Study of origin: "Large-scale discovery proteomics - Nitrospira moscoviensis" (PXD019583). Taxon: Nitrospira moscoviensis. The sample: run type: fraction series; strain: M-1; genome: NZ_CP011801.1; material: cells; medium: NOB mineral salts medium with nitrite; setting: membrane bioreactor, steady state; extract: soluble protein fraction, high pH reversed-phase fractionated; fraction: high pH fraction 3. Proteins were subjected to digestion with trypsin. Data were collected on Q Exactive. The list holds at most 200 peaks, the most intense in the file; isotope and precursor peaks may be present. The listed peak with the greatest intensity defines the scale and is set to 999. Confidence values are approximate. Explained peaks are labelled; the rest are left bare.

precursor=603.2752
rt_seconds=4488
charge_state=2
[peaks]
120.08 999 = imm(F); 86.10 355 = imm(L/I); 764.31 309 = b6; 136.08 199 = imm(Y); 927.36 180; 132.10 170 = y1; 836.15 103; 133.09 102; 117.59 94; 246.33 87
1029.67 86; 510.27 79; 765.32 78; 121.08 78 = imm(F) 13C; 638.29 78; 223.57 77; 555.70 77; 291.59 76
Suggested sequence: TERDFDYFL - probable, 90%
Precursor error: -3.5 ppm
Share of listed intensity explained: 65%
Bonds covered: 2 of 8
From protein: Alpha-1,4-glucan:maltose-1-phosphate maltosyltransferase (glgE, A0A0K2GI06)
Neutral mass: 1204.536 Da
Order not shown by the fragments: T1-D6, Y7-F8